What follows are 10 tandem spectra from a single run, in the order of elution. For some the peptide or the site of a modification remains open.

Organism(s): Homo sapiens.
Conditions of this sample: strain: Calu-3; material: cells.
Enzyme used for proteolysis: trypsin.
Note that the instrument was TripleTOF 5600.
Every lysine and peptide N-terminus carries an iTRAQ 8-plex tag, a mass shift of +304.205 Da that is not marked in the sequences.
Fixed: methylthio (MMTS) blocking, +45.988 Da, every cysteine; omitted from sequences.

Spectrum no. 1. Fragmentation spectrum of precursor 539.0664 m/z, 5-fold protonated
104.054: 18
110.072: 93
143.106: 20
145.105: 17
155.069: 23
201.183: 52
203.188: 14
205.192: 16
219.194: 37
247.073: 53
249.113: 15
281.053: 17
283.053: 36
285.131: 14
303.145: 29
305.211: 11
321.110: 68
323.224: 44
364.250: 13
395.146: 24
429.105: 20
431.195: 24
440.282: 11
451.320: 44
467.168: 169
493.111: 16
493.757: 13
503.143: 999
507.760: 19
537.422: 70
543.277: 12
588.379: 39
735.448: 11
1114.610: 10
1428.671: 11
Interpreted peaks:
y1	451.320
y2	588.379
y3	735.448
y6	1114.610
b6 2+	507.760
b7 2+	543.277
b10-H2O	1428.671
immonium M	104.054
immonium H	110.072
Putative peptide: PSQMEHAMETMMFTFHK
Estimated confidence: 0.90
Close rivals: none

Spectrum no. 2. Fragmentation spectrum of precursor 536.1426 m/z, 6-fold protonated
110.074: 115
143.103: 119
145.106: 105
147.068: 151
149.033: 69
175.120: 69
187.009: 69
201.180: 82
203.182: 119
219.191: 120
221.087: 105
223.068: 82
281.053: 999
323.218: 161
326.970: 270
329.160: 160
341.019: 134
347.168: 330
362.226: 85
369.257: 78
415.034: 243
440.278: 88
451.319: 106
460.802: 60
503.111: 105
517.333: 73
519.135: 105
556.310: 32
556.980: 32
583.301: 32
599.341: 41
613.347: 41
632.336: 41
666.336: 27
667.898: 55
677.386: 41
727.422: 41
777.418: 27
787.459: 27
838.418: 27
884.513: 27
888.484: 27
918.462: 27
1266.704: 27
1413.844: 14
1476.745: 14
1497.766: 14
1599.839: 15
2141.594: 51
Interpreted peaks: nothing assigned
Putative peptide: unassigned

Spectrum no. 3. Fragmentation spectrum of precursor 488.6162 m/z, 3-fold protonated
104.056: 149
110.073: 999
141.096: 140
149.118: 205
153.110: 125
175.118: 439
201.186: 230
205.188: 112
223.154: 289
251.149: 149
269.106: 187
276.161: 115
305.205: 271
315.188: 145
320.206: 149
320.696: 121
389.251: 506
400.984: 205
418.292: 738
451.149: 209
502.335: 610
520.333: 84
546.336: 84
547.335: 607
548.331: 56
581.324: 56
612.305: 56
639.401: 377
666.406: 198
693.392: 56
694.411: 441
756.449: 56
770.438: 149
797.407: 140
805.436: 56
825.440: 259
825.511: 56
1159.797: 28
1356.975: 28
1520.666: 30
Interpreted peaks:
y1	175.118
y2	276.161
y3	389.251
y4	502.335
y5	639.401
y5 2+	320.206
y6	770.438
b1	418.292
b2	547.335
b3	694.411
b4	825.440
a3	666.406
int(HI-CO)	223.154
int(HI)	251.149
int(MH)	269.106
immonium H	110.073
Putative peptide: LEFMHILTR
Estimated confidence: 0.99
Close rivals: none

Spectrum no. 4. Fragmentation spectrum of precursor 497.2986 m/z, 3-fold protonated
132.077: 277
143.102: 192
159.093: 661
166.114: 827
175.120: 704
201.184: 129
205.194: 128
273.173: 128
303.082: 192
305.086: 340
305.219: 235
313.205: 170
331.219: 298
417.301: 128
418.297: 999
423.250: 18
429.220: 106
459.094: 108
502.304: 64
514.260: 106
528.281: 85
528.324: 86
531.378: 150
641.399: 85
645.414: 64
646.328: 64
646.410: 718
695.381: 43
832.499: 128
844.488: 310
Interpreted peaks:
y1	175.120
y2	331.219
y2 2+	166.114
y6	844.488
b1	418.297
b2	531.378
b3	646.410
b4	832.499
y3-NH3	429.220
y4-NH3	528.281
immonium W	159.093
Putative peptide: LLDWLVDRR
Estimated confidence: 0.99
Close rivals: none

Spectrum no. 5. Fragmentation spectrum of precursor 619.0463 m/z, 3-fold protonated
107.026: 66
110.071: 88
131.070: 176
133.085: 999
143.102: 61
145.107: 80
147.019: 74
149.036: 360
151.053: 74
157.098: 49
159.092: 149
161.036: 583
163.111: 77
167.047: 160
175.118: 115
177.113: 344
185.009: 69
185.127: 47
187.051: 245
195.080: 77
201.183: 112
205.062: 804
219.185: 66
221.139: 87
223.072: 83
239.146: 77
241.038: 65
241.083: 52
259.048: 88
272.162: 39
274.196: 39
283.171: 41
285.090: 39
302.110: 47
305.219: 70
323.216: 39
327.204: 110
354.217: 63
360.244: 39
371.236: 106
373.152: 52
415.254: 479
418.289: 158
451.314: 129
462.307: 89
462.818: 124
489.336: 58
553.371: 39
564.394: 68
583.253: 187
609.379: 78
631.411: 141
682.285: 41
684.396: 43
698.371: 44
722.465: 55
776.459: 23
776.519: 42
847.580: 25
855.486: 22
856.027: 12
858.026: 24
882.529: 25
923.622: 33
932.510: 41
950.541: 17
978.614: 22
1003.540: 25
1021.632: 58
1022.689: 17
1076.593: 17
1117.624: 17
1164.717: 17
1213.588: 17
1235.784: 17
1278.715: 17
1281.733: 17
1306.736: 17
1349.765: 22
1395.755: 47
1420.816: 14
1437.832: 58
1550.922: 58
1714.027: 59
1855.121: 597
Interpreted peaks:
y1	175.118
y3	371.236
y8	923.622
y8 2+	462.307
y13	1437.832
b1	418.289
b2	489.336
b4	631.411
b6	932.510
b7	1003.540
y3-NH3	354.217
y5-NH3	609.379
y6-NH3	722.465
y9-NH3	1021.632
y11-NH3	1278.715
y12-NH3	1349.765
y13-NH3	1420.816
precursor	1855.121
immonium W	159.092
Putative peptide: LAAAWDALIVRPVR
Estimated confidence: 0.90
Close rivals: none

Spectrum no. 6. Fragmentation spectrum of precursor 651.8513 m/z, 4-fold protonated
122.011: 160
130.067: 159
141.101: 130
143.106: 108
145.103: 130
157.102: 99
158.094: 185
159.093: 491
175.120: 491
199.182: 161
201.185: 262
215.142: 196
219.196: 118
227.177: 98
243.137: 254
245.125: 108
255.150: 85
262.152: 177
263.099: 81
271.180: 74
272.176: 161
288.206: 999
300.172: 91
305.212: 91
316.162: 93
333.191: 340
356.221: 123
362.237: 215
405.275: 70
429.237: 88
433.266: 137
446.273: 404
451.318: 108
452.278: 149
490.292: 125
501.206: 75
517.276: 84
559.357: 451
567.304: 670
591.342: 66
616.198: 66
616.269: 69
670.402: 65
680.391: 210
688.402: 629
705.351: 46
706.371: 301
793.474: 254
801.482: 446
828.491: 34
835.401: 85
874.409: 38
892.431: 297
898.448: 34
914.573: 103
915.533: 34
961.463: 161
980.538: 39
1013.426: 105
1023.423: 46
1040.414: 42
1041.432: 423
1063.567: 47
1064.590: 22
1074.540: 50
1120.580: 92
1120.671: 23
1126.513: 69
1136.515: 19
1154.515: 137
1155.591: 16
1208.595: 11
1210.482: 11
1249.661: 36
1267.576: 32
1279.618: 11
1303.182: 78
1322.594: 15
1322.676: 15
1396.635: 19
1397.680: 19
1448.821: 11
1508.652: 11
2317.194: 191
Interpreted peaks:
y1	175.120
y2	288.206
y4	517.276
b1	452.278
b2	567.304
b3	680.391
b4	793.474
b9	1448.821
b16	2317.194
y1-NH3	158.094
y2-NH3	271.180
int(DRDN)	501.206
immonium W	159.093
intact tag	305.212
Putative peptide: FDLLWLIQDRPDRDNDLR
Estimated confidence: 0.90
Close rivals: none

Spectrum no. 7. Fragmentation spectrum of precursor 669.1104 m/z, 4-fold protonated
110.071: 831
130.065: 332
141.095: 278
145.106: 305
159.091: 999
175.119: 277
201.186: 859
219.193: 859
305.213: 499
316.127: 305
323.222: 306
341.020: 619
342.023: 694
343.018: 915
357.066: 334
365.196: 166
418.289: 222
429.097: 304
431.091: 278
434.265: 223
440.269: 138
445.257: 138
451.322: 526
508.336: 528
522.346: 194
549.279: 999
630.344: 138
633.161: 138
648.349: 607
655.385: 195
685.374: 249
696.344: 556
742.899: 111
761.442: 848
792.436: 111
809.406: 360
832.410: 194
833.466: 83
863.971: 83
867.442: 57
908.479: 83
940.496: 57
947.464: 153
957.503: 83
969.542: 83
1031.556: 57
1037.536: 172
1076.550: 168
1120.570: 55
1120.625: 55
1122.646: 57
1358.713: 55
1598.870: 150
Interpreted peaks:
y1	451.322
y2	508.336
y7	1120.625
y10 2+	742.899
y12 2+	863.971
y16 2+	1120.570
b2	549.279
b3	648.349
b4	761.442
b6	1076.550
y6-H2O	1031.556
b3-H2O	630.344
int(LNH)	365.196
immonium H	110.071
immonium W	159.091
intact tag	305.213
Putative peptide: EDVIWELLNHAQEHFGK
Estimated confidence: 0.99
Close rivals: none

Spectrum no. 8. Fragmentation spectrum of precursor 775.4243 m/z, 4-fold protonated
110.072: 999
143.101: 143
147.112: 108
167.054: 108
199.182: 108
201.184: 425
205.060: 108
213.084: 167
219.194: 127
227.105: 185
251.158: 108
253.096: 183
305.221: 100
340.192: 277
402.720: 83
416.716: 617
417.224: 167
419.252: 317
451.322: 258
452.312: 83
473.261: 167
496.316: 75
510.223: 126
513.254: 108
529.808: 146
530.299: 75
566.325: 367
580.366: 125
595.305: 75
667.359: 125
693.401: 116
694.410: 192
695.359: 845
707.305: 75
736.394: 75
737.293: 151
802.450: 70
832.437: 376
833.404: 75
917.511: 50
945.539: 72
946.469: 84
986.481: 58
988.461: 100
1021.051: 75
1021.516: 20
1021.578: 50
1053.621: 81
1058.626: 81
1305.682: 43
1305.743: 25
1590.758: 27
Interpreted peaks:
y1	451.322
y2	580.366
y3	694.410
y6	1053.621
y15 2+	1021.051
b1	419.252
b2	566.325
b3	695.359
b4	832.437
b4 2+	416.716
b5 2+	473.261
b6 2+	529.808
a3	667.359
int(PE)	227.105
int(HD)	253.096
int(PDAPE)	510.223
immonium H	110.072
Putative peptide: NFEHLIPDAPELIHDFLVNEK
Estimated confidence: 0.99
Close rivals: none

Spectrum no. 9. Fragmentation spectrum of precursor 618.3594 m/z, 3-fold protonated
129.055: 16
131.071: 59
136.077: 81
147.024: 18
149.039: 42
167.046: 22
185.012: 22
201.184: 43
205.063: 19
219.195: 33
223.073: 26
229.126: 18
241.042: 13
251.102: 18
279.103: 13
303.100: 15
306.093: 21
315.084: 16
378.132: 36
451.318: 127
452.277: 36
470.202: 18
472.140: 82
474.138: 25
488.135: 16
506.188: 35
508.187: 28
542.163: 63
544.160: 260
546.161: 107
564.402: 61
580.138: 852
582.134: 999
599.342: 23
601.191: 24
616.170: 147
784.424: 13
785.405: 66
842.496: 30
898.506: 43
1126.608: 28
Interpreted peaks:
y1	451.318
y2	564.402
y4	842.496
b1	452.277
b2	599.342
b4	785.405
b5	898.506
b7	1126.608
immonium Y	136.077
Putative peptide: FFADLLDYIK
Estimated confidence: 0.90
Close rivals: none

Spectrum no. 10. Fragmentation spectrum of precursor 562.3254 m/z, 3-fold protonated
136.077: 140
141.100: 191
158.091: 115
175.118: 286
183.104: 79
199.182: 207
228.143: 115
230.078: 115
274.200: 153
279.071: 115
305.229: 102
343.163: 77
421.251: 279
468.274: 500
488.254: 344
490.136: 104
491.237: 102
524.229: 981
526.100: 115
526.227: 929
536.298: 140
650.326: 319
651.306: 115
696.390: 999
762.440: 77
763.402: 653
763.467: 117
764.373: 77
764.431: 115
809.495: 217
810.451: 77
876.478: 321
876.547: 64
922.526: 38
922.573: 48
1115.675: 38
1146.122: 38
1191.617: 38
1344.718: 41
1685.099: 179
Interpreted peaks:
y1	175.118
y3	421.251
y5	650.326
y6	763.402
y7	876.478
b1	468.274
b3	696.390
b5	922.573
y1-NH3	158.091
immonium Y	136.077
Putative peptide: YLDLILNDFVR
Estimated confidence: 0.99
Close rivals: none